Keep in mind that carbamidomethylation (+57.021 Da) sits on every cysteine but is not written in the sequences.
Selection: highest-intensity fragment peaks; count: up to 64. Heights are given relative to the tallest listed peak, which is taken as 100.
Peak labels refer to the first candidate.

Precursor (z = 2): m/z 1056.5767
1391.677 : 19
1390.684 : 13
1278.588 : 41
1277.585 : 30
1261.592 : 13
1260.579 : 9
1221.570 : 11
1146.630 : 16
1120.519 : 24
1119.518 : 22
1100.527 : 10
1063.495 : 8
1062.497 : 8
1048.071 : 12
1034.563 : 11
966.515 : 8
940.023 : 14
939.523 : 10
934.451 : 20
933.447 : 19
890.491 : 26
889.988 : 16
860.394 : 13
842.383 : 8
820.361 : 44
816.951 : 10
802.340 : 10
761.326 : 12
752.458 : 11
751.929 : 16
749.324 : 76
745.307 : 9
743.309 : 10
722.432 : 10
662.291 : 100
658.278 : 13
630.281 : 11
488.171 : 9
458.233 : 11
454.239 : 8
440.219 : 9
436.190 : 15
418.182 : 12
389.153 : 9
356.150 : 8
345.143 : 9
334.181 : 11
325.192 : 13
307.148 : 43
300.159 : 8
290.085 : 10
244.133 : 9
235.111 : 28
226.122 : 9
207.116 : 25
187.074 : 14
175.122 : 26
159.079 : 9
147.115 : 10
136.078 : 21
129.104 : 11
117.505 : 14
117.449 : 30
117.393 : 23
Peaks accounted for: 175.122 (y1), 722.432 (y6), 1146.630 (y10), 751.929 (y13^2), 889.988 (y15^2), 939.523 (y16^2), 235.111 (b2), 334.181 (b3), 966.515 (b8), 207.116 (a2), 1048.071 (parent-NH3^2), 136.078 (imm Y), 890.491 (y15^2 iso1), 940.023 (y16^2 iso1)
Proposed sequence: AYVFESLRPTPELSYAIR
Confidence: 90%
Alternatives: none close
PTMs: none; Calculated mass: 2111.1051 Da; Intensity explained: 21%; Backbone bonds with an ion: 6 of 17; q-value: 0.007; Order not fixed by the main ion series: A1-Y2, F4-E5, S6-R8, P9-E12, L13-I17

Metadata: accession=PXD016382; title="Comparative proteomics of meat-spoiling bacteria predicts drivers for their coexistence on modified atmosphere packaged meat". Experimental condition: material: bacterial cells; medium: meat simulation medium; time: exponential growth phase. Digestion protease: trypsin. Instrument: Q Exactive HF-X; fragmentation: HCD.